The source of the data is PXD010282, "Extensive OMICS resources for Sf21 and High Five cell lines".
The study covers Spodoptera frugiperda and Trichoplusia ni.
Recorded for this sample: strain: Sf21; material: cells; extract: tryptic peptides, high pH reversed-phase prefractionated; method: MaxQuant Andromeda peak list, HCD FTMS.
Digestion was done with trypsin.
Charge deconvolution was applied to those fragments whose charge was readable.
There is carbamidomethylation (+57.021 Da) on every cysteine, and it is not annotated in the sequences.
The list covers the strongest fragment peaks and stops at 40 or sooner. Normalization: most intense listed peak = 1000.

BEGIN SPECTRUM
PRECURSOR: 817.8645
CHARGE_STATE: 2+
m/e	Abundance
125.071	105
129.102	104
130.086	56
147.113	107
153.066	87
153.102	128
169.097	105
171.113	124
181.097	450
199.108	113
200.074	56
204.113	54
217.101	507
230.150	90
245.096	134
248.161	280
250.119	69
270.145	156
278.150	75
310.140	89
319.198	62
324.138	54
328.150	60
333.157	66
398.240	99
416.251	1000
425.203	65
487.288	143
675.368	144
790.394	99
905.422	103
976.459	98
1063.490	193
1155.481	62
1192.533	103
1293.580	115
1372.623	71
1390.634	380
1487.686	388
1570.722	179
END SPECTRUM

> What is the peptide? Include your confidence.
#1 M(+15.99)PPTESADDSTAPATK, 99%

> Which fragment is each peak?
y4 416.25, a2 217.10, b2-64 181.10, y15 1487.69, y14 1390.63, y2 248.16, y11 1063.49, TAP internal 270.15, y7 675.37, y5 487.29, b2 245.10, PT-28 internal 171.11, y13 1293.58, PT internal 199.11, y1 147.11, AP internal 169.10, y1-18 129.10, y12 1192.53, y9 905.42, y4-18 398.24, y8 790.39, y10 976.46, y2-18 230.15, PTE-18 internal 310.14, b3-64 278.15, y14-18 1372.62, PPTE internal 425.20, b12-64 1155.48, y3 319.20, PTE internal 328.15, y1-17 130.09, b3-18 324.14